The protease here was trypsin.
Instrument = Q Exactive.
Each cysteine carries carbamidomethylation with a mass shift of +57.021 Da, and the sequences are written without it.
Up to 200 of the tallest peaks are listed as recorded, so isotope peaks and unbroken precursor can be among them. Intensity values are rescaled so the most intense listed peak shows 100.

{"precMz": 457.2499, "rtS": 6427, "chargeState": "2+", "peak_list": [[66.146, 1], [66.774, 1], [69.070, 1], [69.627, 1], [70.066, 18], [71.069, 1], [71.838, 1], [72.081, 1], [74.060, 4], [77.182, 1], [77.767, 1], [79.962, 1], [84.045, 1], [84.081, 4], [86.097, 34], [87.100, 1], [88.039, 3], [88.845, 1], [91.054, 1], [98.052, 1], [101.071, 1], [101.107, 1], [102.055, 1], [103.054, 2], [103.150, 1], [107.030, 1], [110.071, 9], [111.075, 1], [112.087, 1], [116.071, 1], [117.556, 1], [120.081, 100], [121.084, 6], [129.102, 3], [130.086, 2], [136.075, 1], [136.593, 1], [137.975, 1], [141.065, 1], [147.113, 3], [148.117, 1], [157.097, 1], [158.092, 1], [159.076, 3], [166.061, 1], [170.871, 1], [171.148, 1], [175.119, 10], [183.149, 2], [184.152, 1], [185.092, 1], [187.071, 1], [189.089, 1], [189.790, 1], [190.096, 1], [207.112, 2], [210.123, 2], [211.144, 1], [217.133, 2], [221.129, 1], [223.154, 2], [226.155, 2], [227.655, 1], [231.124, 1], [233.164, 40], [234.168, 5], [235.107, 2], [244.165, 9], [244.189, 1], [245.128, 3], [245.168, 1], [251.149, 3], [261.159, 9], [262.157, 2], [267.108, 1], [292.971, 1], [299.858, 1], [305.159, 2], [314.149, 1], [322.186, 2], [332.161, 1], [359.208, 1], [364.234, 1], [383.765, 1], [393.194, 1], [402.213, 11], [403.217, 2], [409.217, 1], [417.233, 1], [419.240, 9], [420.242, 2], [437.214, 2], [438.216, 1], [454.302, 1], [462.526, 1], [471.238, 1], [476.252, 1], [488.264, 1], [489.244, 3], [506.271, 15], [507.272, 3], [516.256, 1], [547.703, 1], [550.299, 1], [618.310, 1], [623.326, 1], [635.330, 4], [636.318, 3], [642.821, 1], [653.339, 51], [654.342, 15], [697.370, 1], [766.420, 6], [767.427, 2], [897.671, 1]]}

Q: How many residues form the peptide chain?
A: It contains 7 residues.

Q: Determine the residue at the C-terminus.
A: Arginine, i.e. R.

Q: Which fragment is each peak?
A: Imm-P = 70.066, Imm-P+i = 71.069, Imm-L/I = 86.097, Imm-L/I+i = 87.100, Imm-R-NH3 = 112.087, Imm-F = 120.081, Imm-F+i = 121.084, int. SP-CO = 157.097, y1-NH3 = 158.092, y1 = 175.119, int. SP = 185.092, int. FS-CO = 207.112, a2 = 233.164, a2+i = 234.168, int. FS = 235.107, y4-NH3(2+) = 245.128, b2 = 261.159, y2-NH3 = 305.159, int. FSP-H2O = 314.149, y2 = 322.186, int. FSP = 332.161, y3-NH3 = 402.213, y3-NH3+i = 403.217, y3 = 419.240, y3+i = 420.242, y4-H2O = 488.264, y4-NH3 = 489.244, y4 = 506.271, y4+i = 507.272, y5-H2O = 635.330, y5-NH3 = 636.318, y5 = 653.339, y5+i = 654.342, y6 = 766.420, y6+i = 767.427

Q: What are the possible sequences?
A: FLFSPFR (confidence 99%)

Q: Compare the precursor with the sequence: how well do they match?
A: The expected m/z is 457.2502, making the error -0.6 ppm.

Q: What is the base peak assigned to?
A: m/z 120.081: Imm-F, the immonium ion of phenylalanine.

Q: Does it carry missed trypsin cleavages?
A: No, none.